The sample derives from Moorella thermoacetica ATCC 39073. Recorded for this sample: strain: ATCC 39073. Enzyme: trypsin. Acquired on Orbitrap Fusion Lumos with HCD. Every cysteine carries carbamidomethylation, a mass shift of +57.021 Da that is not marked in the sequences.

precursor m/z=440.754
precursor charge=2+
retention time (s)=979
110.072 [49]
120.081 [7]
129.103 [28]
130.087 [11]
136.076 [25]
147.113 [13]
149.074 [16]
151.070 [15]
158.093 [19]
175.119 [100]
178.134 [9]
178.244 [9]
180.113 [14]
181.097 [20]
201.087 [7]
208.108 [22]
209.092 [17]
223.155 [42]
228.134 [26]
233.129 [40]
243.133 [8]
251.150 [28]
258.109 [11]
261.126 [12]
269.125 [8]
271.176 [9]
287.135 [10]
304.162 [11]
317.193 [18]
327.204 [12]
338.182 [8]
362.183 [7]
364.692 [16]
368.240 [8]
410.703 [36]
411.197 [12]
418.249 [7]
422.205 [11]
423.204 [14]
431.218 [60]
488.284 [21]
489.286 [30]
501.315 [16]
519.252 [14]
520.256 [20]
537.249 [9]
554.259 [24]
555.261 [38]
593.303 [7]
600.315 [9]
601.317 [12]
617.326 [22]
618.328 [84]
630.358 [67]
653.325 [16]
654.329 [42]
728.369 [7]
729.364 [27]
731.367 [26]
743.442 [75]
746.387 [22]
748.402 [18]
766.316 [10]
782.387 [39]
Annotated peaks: Imm-H 110.072 | y1-NH3 158.093 | y1 175.119 | a2 223.155 | b2 251.150 | y2-NH3 271.176 | internal-NVI 327.204 | b3-H2O 362.183 | y4 501.315 | b5 593.303 | y5 630.358 | y6 743.442
Peptide call: HLENVIR
Probability: 99%
Close rivals: nothing close
Modified residues: none | Formula: C38H65N13O11 | Backbone bonds with an ion: 5 of 6 | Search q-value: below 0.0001 | Precursor neutral mass: 879.493 Da | Order not shown by the fragments: N4-V5